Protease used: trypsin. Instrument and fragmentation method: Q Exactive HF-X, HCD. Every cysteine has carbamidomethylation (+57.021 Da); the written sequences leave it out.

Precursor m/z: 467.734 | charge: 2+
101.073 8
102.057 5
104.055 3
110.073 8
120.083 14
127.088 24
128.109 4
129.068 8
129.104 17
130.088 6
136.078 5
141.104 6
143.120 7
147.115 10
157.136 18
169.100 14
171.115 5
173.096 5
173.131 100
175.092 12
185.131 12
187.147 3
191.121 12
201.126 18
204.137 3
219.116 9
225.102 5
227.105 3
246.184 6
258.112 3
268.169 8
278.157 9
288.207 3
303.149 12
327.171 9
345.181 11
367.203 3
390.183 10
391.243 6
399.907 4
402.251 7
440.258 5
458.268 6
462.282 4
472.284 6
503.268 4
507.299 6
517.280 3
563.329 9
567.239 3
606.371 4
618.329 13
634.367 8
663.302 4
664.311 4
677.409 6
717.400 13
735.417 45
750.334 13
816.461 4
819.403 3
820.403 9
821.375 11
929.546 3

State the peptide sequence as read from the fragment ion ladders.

The 2+ precursor ion, m/z 467.734, has neutral mass 933.453 Da.

y series (read from the C-terminus; start 19.018, water plus a proton):
y2 303.149: +284.131 = a gap that could be F + H
y3 390.183: +87.034 = S
y4 503.268: +113.085 = L/I
y5 663.302: +160.034 = C(+57.02)
y6 750.334: +87.032 = S
y7 821.375: +71.041 = A
Remaining mass between the last y ion and MH+: 113.09 = L/I

Reading, N- to C-terminus: LASCLS{284.131} (unresolved stretches are given as masses). Mass does not tell L from I, so L stands for either.

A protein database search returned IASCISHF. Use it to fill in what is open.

HF weighs 284.127, for the gap of 284.131.
Peptide mass: 933.438 Da (calculated).

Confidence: 99%
Ions assigned: {"110.073": "H immonium", "120.083": "F immonium", "157.136": "a2", "185.131": "b2", "303.149": "y2", "390.183": "y3", "503.268": "y4", "663.302": "y5", "750.334": "y6", "821.375": "y7"}
Probably co-isolated: SITATAIMK [z=2] - y1 147.115, b2 201.126, y2 278.157, y3 391.243, y4 462.282, y5 563.329, y6 634.367, y7 735.417